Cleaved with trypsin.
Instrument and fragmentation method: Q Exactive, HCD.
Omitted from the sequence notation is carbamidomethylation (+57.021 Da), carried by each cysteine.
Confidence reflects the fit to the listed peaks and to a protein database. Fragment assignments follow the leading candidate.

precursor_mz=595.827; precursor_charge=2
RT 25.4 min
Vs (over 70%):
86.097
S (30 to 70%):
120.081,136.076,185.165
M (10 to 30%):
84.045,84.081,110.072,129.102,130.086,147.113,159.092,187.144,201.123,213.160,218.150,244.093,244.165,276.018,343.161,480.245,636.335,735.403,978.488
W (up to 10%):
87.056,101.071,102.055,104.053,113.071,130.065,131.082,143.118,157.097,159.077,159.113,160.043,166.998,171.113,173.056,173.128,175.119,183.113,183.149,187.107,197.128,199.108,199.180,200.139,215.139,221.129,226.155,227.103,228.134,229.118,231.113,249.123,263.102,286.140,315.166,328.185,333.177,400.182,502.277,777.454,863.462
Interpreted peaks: 147.11 y1, 218.15 y2, 333.18 y3, 480.25 y4, 636.34 y6, 735.40 y7, 863.46 y9, 978.49 y10, 213.16 b2, 328.19 b3, 129.10 y1-H2O, 130.09 y1-NH3, 200.14 y2-H2O, 201.12 y2-NH3, 315.17 y3-H2O, 185.17 a2, 143.12 AV-CO internal, 157.10 VG internal, 171.11 AV internal, 173.06 DG internal, 228.13 GAV internal, 229.12 LD internal, 244.09 DGA internal, 263.10 FD internal, 286.14 LDG internal, 343.16 DGAV internal, 84.08 imm. K-NH3, 86.10 imm. L/I, 120.08 imm. F
Best candidate: VLDGAVGVFDAK
Reliability: almost certain
Lower-ranked matches: -
Mods: none | Theoretical neutral mass: 1189.6343 Da | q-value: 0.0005 | Precursor neutral mass: 1189.639 Da | Order not shown by the fragments: V1-L2, G4-A5, G7-V8